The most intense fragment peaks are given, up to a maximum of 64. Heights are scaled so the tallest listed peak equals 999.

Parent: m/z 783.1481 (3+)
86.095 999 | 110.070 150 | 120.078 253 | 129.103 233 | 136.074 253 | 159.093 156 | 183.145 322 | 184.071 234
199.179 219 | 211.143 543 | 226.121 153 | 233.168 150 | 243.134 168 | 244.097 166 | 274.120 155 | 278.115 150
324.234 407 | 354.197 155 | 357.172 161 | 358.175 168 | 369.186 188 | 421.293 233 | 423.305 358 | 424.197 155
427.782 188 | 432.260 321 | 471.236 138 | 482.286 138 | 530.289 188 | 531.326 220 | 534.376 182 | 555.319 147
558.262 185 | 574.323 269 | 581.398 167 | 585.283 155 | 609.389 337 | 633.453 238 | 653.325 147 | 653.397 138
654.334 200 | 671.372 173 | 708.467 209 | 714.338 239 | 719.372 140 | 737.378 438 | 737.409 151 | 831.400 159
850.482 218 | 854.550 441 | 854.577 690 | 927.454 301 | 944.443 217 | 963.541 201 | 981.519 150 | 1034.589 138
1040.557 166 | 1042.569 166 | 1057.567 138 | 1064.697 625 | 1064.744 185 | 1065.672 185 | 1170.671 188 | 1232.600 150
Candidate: SNLGWLC[Carbamidomethyl]LLLLPIPLIVWVK
Est. probability: 0.90
Other candidates: none
Molecular formula: C116H187N25O24S
Theoretical neutral mass: 2346.3902 Da
Matched intensity: 29%
Taxon: Homo sapiens
Peak labels: 86.095 imm(L/I), 1064.697 y9, 854.550 y7, 432.260 y3, 927.454 b8-NH3, 184.071 b2-H2O, 129.103 y1-H2O, 531.326 y4, 654.334 b6-NH3, 427.782 y7 2+, 558.262 b5, 159.093 imm(W), 471.236 internal NLGW, 1057.567 b9

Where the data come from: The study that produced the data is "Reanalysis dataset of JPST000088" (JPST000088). Derived from Homo sapiens. Proteolysis: trypsin. Data were collected on TripleTOF 5600.